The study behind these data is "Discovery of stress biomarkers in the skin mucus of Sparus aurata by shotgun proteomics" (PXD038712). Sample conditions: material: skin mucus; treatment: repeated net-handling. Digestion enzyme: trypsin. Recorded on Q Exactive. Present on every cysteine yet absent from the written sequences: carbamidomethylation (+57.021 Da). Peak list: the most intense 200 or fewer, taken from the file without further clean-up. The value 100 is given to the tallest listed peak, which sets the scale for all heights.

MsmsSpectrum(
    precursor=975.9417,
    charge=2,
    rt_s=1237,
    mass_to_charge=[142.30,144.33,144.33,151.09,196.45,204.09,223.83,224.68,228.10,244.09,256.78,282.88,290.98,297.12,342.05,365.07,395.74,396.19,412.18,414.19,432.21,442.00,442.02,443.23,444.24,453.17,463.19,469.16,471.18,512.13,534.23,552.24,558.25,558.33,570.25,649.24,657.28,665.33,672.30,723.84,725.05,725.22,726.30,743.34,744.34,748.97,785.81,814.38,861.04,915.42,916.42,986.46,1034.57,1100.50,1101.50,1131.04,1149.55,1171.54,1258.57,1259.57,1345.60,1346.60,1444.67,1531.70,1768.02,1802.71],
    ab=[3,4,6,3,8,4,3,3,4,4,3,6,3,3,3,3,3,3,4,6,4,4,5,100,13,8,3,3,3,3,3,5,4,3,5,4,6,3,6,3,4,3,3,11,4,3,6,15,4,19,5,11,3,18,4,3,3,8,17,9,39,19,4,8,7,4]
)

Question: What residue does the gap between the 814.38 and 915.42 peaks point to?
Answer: With a residue mass of 101.05, threonine (T) matches the gap of 101.04.

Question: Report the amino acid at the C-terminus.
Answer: The residue is arginine (R).

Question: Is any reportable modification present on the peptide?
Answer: No, none to report.

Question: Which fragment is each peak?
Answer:
- 228.10: b(3)-H2O+
- 443.23: y(4)+
- 444.24: y(4)+ iso1
- 558.25: y(5)+
- 672.30: y(6)+
- 743.34: y(7)+
- 744.34: y(7)+ iso1
- 814.38: y(8)+
- 915.42: y(9)+
- 916.42: y(9)+ iso1
- 986.46: y(10)+
- 1100.50: y(11)+
- 1101.50: y(11)+ iso1
- 1171.54: y(12)+
- 1258.57: y(13)+
- 1259.57: y(13)+ iso1
- 1345.60: y(14)+
- 1346.60: y(14)+ iso1
- 1444.67: y(15)+
- 1531.70: y(16)+

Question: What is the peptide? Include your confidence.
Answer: ASSSSSVSSANATAANDPGNR (0.99)

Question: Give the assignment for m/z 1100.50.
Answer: m/z 1100.50 represents y(11)+, namely the last 11 residues (NATAANDPGNR), charge 1+.

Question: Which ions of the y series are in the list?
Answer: y4, y5, y6, y7, y8, y9, y10, y11, y12, y13, y14, y15 and y16.

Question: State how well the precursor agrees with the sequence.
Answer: Calculated m/z: 975.9410; error: +0.7 ppm.